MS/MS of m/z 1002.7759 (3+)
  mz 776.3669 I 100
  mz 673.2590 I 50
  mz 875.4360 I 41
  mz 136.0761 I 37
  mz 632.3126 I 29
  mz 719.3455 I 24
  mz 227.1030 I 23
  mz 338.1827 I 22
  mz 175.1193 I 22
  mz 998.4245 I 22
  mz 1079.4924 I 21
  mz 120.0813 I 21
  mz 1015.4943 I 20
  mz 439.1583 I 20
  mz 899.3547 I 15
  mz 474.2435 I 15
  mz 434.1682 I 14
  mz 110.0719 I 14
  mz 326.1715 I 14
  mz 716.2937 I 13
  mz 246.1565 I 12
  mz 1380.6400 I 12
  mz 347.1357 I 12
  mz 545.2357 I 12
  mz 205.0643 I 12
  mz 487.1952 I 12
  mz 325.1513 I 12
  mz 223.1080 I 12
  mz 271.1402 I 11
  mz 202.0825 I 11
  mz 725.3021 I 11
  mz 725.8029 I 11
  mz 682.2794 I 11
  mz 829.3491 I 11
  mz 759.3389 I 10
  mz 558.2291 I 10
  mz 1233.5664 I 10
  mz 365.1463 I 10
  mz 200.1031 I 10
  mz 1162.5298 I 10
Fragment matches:
y1 +R	175.1193
y2 +A	246.1565
y4 +NN	474.2435
y6 +GT	632.3126
y7 +S	719.3455
y8 +G	776.3669
y9 +V	875.4360
y11 +GM[Oxidation]	1079.4924
b4	487.1952
b5 +A	558.2291
b6 +D	673.2590
b8 +PE	899.3547
b9 +V	998.4245
b13++	725.3021
y8-NH3	759.3389
y11-CH4SO	1015.4943
y12-CH4SO	1162.5298
y13-CH4SO	1233.5664
y14-CH4SO	1380.6400
b13-H2O++	716.2937
int NS	202.0825
int M[Oxidation]G	205.0643
int PE	227.1030
int PEV	326.1715
int SYN-H2O	347.1357
int SYN	365.1463
int HDAD	439.1583
imm(H)	110.0719
imm(F)	120.0813
imm(Y)	136.0761
b13++ isotope	725.8029
Sequences that fit: {"FSHDADPEVSYNSIFAM[Oxidation]GM[Oxidation]VGSGTNNAR": "very strong"}
Modified residues: oxidation on M17 and oxidation on M19; Molecular formula: C126H188N36O46S2; Calculated mass: 3005.2920 Da; Precursor error: +4.6 ppm; Bond coverage: 14 of 27; Protein match: 26S proteasome non-ATPase regulatory subunit 2 (PSMD2, Q13200); Stretches of unproven order: F1-D4, P7-E8, S10-S13, I14-M17, G18-M19, G23-T24

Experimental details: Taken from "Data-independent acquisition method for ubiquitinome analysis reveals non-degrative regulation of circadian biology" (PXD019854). Derived from Homo sapiens. The study develops a data-independent acquisition workflow for antibody-enriched diGly (ubiquitin remnant) peptides and applies it to TNF signaling and the circadian ubiquitinome in human cell lines. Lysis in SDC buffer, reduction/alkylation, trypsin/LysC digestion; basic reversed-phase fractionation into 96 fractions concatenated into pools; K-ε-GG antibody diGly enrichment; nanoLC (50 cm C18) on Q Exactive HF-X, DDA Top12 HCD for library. Enzymatic digestion was performed using trypsin. Acquired with HCD fragmentation.